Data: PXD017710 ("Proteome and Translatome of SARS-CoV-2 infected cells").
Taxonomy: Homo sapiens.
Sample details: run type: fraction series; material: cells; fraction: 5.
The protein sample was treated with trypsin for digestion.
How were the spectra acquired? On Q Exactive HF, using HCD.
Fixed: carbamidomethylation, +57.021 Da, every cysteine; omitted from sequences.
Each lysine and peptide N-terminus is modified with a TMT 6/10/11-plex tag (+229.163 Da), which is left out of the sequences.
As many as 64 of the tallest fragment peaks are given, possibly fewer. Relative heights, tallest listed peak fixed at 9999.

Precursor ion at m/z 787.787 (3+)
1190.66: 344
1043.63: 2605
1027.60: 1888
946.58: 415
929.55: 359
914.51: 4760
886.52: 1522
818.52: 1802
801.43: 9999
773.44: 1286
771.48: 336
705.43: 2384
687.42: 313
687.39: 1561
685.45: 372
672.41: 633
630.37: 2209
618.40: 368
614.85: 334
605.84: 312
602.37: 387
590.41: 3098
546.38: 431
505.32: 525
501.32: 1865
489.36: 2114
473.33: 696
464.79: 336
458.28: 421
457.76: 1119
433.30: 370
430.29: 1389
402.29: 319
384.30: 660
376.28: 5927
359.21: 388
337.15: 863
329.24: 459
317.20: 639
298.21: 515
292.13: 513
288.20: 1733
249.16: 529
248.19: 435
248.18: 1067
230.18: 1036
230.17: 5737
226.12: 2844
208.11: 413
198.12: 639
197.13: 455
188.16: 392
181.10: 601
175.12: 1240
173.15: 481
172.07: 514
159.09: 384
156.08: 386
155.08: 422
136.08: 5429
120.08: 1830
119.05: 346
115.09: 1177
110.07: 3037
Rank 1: SLAEGNLLYQPQLDTLK
Confidence in the match: 0.99
Mods: only the fixed ones
Molecular formula: C101[13C]8H179N23[15N]2O32
Share of listed intensity explained: 73%
Cleavages seen: 16 of 16
From protein: Vacuolar protein sorting-associated protein 37B (VPS37B, Q9H9H4)
Organism: Homo sapiens
Precursor neutral mass: 2360.339 Da
Residues the ladder does not order: none
Peak labels:
ion	m/z
y1	376.28
y2	489.36
y3	590.41
y4	705.43
y5	818.52
y6	946.58
y7	1043.63
b1	317.20
b2	430.29
b3	501.32
b4	630.37
b5	687.39
b6	801.43
b7	914.51
b8	1027.60
b9	1190.66
y4-H2O	687.42
y6-NH3	929.55
y6-H2O 2+	464.79
a2	402.29
a3	473.33
a4	602.37
a6	773.44
a7	886.52
internal GN	172.07
internal QP-CO	198.12
internal QP	226.12
internal YQ	292.13
Imm-Y	136.08
cleaved tag	230.17